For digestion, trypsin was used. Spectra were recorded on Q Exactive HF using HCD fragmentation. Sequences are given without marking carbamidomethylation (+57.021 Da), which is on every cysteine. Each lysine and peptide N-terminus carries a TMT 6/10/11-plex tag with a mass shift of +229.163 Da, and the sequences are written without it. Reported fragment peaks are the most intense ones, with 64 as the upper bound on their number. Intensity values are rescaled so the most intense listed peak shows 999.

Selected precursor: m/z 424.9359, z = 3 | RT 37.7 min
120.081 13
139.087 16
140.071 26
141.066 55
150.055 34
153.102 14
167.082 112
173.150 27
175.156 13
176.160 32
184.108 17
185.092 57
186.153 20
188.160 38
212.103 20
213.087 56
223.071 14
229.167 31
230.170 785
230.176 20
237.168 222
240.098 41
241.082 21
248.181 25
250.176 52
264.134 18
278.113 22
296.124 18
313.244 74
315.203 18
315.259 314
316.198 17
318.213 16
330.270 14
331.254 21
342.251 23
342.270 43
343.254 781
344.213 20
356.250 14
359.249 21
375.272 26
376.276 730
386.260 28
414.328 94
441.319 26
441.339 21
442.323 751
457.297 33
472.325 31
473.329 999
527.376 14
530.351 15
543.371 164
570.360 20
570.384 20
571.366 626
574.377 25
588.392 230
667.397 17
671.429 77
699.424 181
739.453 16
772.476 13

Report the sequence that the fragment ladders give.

Precursor neutral mass is 1271.786 Da (m/z 424.9359, charge state 3+).

y series, C-terminal end first, starting from the mass of water plus a proton (19.018):
y1 376.276: +357.258 = K(+229.16)
y2 473.329: +97.053 = P
y3 574.377: +101.048 = T
MH+ exceeds the last y ion by 698.42, corresponding to a gap (residues unknown)

b series, reading in from the N-terminus, initial value a proton (1.007):
b1 343.254: +342.247 = L/I with the terminal +229.16
b2 442.323: +99.069 = V
b3 571.366: +129.043 = E
b4 699.424: +128.058 = Q
From the final b ion to the whole peptide (MH+ minus water): 555.36 = a gap (residues unknown)

Result: IVEQTPK, 1271.785 Da (calculated). The masses do not tell L from I, so that choice is not read from the ladders.

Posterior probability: 99%
Peak identities: intact tag (230.170), y2²⁺ (237.168), a1 (315.259), b1 (343.254), y1-NH3 (359.249), y1 (376.276), a2 (414.328), b2 (442.323), y2 (473.329), a3 (543.371), b3 (571.366), y3 (574.377), a4 (671.429), b4 (699.424)